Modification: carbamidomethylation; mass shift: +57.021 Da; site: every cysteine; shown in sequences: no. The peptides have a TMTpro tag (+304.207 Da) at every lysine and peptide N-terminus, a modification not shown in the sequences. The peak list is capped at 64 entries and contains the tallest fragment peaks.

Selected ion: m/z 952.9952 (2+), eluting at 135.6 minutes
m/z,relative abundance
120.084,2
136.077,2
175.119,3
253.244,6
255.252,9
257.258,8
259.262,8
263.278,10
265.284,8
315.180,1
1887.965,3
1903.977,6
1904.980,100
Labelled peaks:
- y1 +R, 175.119
- precursor, 1904.980
- Imm-Y, 136.077
Rank 1: DFFQNYGNVVELR
P(correct): 60%
Runners-up: none found
Neutral mass: 1903.976 Da

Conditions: Species sampled: Cricetulus griseus. Sample conditions: run type: fraction series; strain: CHO-K1 GS; material: cells; extract: tryptic peptides, high pH reversed-phase fraction; fraction: fraction 3. The proteins had been digested by trypsin. The measurements were made on timsTOF Pro.